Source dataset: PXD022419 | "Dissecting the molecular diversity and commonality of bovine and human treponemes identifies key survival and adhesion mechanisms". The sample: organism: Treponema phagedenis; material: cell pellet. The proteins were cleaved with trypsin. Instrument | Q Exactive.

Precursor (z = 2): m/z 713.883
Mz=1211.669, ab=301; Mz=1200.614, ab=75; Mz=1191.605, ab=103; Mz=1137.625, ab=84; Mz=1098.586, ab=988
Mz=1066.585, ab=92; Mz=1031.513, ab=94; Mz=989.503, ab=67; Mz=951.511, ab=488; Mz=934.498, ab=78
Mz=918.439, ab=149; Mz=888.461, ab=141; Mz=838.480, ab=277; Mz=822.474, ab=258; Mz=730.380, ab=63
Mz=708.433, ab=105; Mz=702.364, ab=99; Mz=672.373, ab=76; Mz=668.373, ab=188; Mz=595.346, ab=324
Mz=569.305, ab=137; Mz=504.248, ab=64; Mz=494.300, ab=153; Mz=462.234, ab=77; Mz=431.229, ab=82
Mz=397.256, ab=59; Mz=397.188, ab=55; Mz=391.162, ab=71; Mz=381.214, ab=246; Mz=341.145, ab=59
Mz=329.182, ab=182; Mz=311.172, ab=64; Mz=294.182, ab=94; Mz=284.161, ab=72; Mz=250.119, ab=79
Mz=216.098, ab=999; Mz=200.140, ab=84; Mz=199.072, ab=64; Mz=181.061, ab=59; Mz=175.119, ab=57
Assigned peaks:
| m/z | ion |
|---|---|
| 294.182 | y2 +FK |
| 381.214 | y3 +S |
| 494.300 | y4 +L |
| 595.346 | y5 +T |
| 708.433 | y6 +I |
| 822.474 | y7 +N |
| 951.511 | y8 +E |
| 1098.586 | y9 +F |
| 1211.669 | y10 +I |
| 216.098 | b2 +TN |
| 329.182 | b3 +I |
| 934.498 | y8-NH3 |
| 199.072 | b2-NH3 |
| 311.172 | b3-H2O |
| 391.162 | internal-FEN |
| 504.248 | internal-NIFE |
Interpretation: TNIFENITLSFK (confident, 99%)
Modified residues: none | Monoisotopic mass: 1425.7504 Da | Share of listed intensity explained: 66% | Cleavages seen: 9 of 11 | From protein: Galactoside ABC transporter permease (mglC, A0A0B7GQ93) | Measured neutral mass: 1425.751 Da | Residues the ladder does not order: T1-N2, F11-K12